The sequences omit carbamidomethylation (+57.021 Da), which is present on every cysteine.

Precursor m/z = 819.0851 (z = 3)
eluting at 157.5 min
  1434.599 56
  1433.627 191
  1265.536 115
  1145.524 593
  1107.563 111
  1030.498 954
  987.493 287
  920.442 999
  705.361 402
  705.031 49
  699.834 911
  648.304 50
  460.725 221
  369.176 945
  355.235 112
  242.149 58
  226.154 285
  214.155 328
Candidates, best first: {"QILLLAQKNPADDDPGEDALYR": "about even"}
Measured neutral mass: 2454.233 Da
Labelled peaks:
  1434.599 56 <?>
  1433.627 191 <y13>
  1265.536 115 <y11>
  1145.524 593 <?>
  1107.563 111 <y20++>
  1030.498 954 <?>
  987.493 287 <?>
  920.442 999 <y8>
  705.361 402 <?>
  705.031 49 <?>
  699.834 911 <?>
  648.304 50 <?>
  460.725 221 <y8++>
  369.176 945 <?>
  355.235 112 <b3>
  242.149 58 <b2>
  226.154 285 <?>
  214.155 328 <a2>

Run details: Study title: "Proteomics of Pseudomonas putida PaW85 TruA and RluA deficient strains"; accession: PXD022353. Taxonomy: Pseudomonas putida KT2440. The sample: strain: PaW85 (KT2440 isogenic); material: whole cells; genotype: rluA deletion; medium: M9 glucose + casamino acids; time: mid-log phase. The sample was digested using trypsin. The instrument was LTQ Orbitrap XL.